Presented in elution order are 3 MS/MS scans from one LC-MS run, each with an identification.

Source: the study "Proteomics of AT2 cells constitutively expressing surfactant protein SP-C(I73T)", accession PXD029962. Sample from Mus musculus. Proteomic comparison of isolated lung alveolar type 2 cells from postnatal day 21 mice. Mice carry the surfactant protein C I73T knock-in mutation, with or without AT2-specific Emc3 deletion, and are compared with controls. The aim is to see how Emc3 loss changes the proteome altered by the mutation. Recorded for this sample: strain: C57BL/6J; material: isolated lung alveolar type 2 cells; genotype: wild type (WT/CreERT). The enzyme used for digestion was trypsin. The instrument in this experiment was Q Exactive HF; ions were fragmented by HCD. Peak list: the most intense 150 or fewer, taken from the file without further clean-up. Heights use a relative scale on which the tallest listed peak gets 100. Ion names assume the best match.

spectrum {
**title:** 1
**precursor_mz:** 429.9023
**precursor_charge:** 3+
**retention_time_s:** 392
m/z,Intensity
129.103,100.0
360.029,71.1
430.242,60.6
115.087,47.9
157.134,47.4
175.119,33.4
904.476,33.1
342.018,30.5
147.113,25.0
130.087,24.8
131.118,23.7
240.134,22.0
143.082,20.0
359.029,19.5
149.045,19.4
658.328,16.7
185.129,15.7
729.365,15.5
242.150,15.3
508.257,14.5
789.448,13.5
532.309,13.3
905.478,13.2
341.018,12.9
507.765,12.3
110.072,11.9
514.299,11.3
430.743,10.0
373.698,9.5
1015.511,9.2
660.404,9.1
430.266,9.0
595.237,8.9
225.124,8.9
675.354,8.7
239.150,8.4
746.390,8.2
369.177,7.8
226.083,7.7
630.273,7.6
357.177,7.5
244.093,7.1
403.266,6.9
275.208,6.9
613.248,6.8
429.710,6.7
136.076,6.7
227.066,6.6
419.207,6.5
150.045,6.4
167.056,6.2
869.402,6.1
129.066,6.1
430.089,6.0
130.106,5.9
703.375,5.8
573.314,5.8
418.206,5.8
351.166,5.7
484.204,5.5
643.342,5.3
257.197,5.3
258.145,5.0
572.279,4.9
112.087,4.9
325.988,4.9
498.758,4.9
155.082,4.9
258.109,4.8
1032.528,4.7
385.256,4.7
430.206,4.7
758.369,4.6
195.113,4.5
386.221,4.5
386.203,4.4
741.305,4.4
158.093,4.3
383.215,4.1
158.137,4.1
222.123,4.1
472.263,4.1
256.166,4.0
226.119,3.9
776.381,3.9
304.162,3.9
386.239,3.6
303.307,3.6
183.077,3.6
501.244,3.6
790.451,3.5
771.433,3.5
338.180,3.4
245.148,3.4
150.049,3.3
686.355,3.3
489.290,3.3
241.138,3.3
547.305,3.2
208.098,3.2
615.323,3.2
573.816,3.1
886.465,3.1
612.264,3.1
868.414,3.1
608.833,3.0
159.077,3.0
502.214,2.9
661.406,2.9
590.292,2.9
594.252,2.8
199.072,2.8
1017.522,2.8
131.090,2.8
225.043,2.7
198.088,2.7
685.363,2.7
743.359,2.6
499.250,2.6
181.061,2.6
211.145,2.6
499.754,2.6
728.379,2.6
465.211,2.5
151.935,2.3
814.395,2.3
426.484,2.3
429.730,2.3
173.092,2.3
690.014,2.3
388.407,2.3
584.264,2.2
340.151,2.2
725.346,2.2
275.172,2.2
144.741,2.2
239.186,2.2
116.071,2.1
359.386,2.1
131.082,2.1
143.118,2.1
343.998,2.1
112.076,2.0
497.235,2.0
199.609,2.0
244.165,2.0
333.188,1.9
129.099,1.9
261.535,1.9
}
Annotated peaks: 147.113 [y1], 275.208 [y2], 403.266 [y3], 532.309 [y4], 660.404 [y5], 789.448 [y6], 904.476 [y7], 1032.528 [y8], 573.314 [y9 2+], 608.833 [y10 2+], 143.082 [b2], 256.166 [b3], 499.250 [b5], 129.103 [y1-H2O], 130.087 [y1-NH3], 257.197 [y2-H2O], 385.256 [y3-H2O], 386.239 [y3-NH3], 514.299 [y4-H2O], 258.145 [y4-NH3 2+], 771.433 [y6-H2O], 386.221 [y6-H2O 2+], 886.465 [y7-H2O], 1015.511 [y8-NH3], 507.765 [y8-H2O 2+], 508.257 [y8-NH3 2+], 868.414 [b8-NH3], 115.087 [a2], 357.177 [LQD internal], 386.203 [KEQ internal], 502.214 [DEKE internal], 130.106 [y1-H2O 13C], 131.090 [y1-NH3 13C], 573.816 [y9 2+ 13C], 661.406 [y5 13C], 790.451 [y6 13C], 905.478 [y7 13C]
Best hit: AALQDEKEQKK (prob. 99%)
Precursor mass error: +1.6 ppm | Measured neutral mass: 1286.685 Da | Residues the ladder does not order: none

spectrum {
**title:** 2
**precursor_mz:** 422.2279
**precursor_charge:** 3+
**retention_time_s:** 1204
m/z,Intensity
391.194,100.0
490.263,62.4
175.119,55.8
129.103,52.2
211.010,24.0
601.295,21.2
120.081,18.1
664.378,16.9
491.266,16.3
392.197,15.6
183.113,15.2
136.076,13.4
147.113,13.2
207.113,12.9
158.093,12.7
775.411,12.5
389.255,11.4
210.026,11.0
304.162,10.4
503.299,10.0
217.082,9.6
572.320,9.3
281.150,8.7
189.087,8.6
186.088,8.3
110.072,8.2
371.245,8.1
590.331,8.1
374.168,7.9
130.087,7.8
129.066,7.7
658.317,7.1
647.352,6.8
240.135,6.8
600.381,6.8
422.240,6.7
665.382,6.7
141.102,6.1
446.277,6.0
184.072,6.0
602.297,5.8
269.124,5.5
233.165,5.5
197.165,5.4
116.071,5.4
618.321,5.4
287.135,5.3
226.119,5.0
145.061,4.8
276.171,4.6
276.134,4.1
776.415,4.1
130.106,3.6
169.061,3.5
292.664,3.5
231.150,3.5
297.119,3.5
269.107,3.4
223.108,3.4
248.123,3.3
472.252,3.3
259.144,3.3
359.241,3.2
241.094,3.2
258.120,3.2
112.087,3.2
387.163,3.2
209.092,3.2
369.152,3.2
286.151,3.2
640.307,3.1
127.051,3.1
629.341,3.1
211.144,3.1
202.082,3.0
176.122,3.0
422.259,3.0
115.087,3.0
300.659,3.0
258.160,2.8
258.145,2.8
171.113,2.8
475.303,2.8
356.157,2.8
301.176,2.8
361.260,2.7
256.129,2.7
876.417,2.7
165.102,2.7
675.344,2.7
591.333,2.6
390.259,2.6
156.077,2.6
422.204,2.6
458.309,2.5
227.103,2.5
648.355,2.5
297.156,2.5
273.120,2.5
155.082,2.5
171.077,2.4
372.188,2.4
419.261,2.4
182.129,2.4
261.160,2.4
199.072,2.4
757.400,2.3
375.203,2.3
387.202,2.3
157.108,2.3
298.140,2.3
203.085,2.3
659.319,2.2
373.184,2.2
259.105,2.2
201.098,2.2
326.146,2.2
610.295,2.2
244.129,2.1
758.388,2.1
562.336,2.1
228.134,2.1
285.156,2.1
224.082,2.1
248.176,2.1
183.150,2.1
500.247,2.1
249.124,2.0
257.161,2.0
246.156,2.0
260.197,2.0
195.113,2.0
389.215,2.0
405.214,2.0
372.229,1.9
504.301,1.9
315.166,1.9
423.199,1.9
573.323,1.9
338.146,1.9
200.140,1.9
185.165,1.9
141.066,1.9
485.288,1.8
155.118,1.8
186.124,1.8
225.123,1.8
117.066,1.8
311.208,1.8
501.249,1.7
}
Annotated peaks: 175.119 [y1], 304.162 [y2], 391.194 [y3], 490.263 [y4], 618.321 [y5], 675.344 [y6], 876.417 [y9], 276.171 [b2], 389.255 [b3], 446.277 [b4], 503.299 [b5], 590.331 [b6], 647.352 [b7], 775.411 [b8], 157.108 [y1-H2O], 158.093 [y1-NH3], 286.151 [y2-H2O], 287.135 [y2-NH3], 373.184 [y3-H2O], 374.168 [y3-NH3], 472.252 [y4-H2O], 601.295 [y5-NH3], 300.659 [y5-H2O 2+], 658.317 [y6-NH3], 258.160 [b2-H2O], 259.144 [b2-NH3], 371.245 [b3-H2O], 372.229 [b3-NH3], 186.124 [b3-H2O 2+], 485.288 [b5-H2O], 572.320 [b6-H2O], 629.341 [b7-H2O], 757.400 [b8-H2O], 758.388 [b8-NH3], 248.176 [a2], 361.260 [a3], 475.303 [a5], 562.336 [a6], 117.066 [GS-CO internal], 127.051 [GS-H2O internal], 145.061 [GS internal], 171.113 [IG internal], 184.072 [GGS-H2O internal], 186.088 [GQ internal], 189.087 [SE-CO internal], 199.072 [SE-H2O internal], 200.140 [QV-CO internal], 202.082 [GGS internal], 217.082 [SE internal], 228.134 [QV internal], 233.165 [FI-CO internal], 259.105 [GGSG internal], 261.160 [FI internal], 273.120 [SGQ internal], 285.156 [GQV internal], 297.156 [QVS-H2O internal], 315.166 [QVS internal], 372.188 [SGQV internal], 375.203 [FIGG internal], 112.087 [imm(R-NH3)], 120.081 [imm(F)], 176.122 [y1 13C], 390.259 [b3 13C], 392.197 [y3 13C], 491.266 [y4 13C], 504.301 [b5 13C], 573.323 [b6-H2O 13C], 591.333 [b6 13C], 602.297 [y5-NH3 13C], 648.355 [b7 13C], 659.319 [y6-NH3 13C], 776.415 [b8 13C]
Best hit: KFIGGSGQVSER (prob. 99%)
Precursor mass error: +3.7 ppm | Measured neutral mass: 1263.662 Da | Residues the ladder does not order: K1-F2

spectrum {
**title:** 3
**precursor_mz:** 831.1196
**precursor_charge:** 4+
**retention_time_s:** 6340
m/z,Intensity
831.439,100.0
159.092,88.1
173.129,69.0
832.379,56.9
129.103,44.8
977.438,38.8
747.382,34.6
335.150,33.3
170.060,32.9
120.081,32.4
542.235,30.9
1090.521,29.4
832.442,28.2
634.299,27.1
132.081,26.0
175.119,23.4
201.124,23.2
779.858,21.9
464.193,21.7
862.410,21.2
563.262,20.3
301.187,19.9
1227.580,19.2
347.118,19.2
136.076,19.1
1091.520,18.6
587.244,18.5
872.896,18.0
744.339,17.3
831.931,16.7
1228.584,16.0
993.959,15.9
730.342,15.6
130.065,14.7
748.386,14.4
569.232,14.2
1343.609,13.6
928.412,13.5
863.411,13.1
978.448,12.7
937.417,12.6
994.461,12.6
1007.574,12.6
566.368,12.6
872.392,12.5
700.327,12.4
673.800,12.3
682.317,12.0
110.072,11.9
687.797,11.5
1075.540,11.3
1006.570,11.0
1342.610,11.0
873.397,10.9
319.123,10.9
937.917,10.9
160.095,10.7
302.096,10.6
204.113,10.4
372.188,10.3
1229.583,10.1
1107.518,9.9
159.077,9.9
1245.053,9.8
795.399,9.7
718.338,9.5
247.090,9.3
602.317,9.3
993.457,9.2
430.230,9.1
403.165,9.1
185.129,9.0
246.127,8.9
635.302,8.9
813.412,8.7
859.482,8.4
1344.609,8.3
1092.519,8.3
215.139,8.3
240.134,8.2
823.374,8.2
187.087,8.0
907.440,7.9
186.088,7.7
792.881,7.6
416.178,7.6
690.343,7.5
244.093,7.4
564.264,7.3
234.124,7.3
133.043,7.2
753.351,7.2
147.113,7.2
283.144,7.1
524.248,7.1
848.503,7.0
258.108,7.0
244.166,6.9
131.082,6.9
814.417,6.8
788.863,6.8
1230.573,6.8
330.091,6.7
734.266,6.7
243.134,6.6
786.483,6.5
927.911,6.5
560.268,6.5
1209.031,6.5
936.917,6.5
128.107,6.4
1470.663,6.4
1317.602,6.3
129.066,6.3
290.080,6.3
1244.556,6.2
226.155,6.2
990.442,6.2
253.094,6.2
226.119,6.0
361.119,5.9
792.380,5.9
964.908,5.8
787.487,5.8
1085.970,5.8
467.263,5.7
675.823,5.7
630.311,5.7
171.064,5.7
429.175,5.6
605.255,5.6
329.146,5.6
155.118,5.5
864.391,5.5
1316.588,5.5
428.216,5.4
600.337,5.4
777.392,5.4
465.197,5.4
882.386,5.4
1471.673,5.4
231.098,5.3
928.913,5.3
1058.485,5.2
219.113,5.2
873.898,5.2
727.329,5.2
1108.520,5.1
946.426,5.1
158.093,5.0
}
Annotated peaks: 175.119 [y1], 335.150 [y2], 464.193 [y3], 563.262 [y4], 634.299 [y5], 747.382 [y6], 862.410 [y7], 977.438 [y8], 1090.521 [y9], 1227.580 [y10], 1342.610 [y11], 1470.663 [y12], 792.380 [y13 2+], 872.392 [y14 2+], 936.917 [y15 2+], 993.457 [y16 2+], 347.118 [b2], 158.093 [y1-NH3], 727.329 [y12-NH3 2+], 927.911 [y15-H2O 2+], 319.123 [a2], 403.165 [LEC[Carbamidomethyl] internal], 416.178 [ETGQ internal], 428.216 [GQEL internal], 110.072 [imm(H)], 133.043 [imm(C(cam))], 159.092 [imm(W)], 160.095 [imm(W) 13C], 465.197 [y3 13C], 564.264 [y4 13C], 635.302 [y5 13C], 748.386 [y6 13C], 792.881 [y13 2+ 13C], 863.411 [y7 13C], 872.896 [y14 2+ 13C], 873.397 [y14 2+ 13C2], 873.898 [y14 2+ 13C3], 928.412 [y15-H2O 2+ 13C], 928.913 [y15-H2O 2+ 13C2], 937.417 [y15 2+ 13C], 937.917 [y15 2+ 13C2], 978.448 [y8 13C], 993.959 [y16 2+ 13C], 994.461 [y16 2+ 13C2], 1091.520 [y9 13C], 1092.519 [y9 13C2], 1228.584 [y10 13C], 1229.583 [y10 13C2], 1343.609 [y11 13C], 1344.609 [y11 13C2], 1471.673 [y12 13C]
Best hit: WC[Carbamidomethyl]SEKTETGQELEC[Carbamidomethyl]LQDHLDDLAVEC[Carbamidomethyl]R (prob. 99%)
Precursor mass error: +3.3 ppm | Measured neutral mass: 3320.449 Da | Residues the ladder does not order: W1-C2, S3-E11